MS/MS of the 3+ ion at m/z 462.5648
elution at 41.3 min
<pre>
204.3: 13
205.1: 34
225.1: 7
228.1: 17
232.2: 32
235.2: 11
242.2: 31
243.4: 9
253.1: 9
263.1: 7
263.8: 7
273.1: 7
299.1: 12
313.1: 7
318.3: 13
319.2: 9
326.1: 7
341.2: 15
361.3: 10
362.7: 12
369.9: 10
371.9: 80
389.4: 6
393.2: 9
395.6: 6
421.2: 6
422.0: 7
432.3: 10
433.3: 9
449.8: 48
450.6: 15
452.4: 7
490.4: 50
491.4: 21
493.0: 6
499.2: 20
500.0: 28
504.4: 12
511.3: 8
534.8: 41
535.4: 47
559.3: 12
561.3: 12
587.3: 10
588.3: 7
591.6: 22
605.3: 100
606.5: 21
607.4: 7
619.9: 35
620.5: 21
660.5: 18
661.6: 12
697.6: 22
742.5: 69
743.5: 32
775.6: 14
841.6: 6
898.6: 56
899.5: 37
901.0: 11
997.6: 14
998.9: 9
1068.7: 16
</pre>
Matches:
  FGLAVGVHN[Deamidated]EEGR - very strong, 98%
Formula: C60H92N18O20
Calculated mass: 1384.6735 Da
Mass error: -0.7 ppm
Explained intensity: 60%
Cleavages seen: 11 of 12
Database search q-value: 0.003
Residues the ladder does not order: G12-R13
Annotated peaks: 205.1 -> b2 | 232.2 -> y2 | 318.3 -> b3 | 361.3 -> y3 | 371.9 -> y6^2 | 389.4 -> b4 | 421.2 -> y7^2 | 449.8 -> y8^2 | 490.4 -> y4 | 491.4 -> y4 M+1 | 499.2 -> y9^2 | 504.4 -> b10-18^2 | 534.8 -> y10^2 | 587.3 -> y5-18 | 591.6 -> y11^2 | 605.3 -> y5 | 619.9 -> y12^2 | 742.5 -> y6 | 743.5 -> y6 M+1 | 841.6 -> y7 | 898.6 -> y8 | 899.5 -> y8 M+1 | 997.6 -> y9 | 1068.7 -> y10

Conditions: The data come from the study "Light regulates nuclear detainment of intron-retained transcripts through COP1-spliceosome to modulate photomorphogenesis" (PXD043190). Sample origin: Arabidopsis thaliana. Conditions of this sample: genotype: DCS4 overexpression (Flag tag); treatment: immunoprecipitation bait DCS4 (Flag tag). Protease: trypsin. Instrument and fragmentation method: Orbitrap Fusion, HCD. Fragment tolerance: 0.5 m/z.